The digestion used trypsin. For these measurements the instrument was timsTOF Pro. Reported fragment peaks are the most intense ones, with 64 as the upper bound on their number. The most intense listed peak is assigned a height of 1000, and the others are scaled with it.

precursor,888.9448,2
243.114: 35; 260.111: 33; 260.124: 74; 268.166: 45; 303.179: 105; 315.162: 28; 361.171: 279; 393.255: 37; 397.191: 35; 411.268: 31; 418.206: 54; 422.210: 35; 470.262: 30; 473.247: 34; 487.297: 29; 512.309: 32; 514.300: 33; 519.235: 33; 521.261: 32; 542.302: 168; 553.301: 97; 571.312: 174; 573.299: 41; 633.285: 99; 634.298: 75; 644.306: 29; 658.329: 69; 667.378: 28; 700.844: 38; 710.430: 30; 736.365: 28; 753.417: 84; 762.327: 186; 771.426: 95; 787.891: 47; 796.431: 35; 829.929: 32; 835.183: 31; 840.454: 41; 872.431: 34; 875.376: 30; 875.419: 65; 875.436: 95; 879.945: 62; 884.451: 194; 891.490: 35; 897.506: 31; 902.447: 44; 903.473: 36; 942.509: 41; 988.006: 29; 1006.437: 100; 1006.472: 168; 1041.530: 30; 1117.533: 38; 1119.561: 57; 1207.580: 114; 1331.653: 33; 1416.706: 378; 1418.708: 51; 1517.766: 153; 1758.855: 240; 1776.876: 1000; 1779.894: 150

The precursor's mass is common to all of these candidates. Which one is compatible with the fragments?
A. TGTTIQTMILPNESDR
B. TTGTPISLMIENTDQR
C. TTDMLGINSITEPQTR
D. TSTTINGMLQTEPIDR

TTGTPISLMIENTDQR, labeled B. Matched ions (b and y): 4 for A, 16 for B, 1 for C and 0 for D.

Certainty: high, 99%
Interpreted peaks: 1776.876: precursor; 1416.706: y12; 361.171: b4; 884.451: b9-H2O; 762.327: y6; 571.312: b6; 542.302: PISLM internal; 1006.472: y8; 1517.766: y13; 303.179: y2; 633.285: y5; 553.301: b6-H2O; 771.426: b8; 753.417: b8-H2O; 260.124: b3; 658.329: b7; 875.419: y7; 879.945: precursor-H2O++; 1119.561: y9; 418.206: y3; 787.891: y14++; 902.447: b9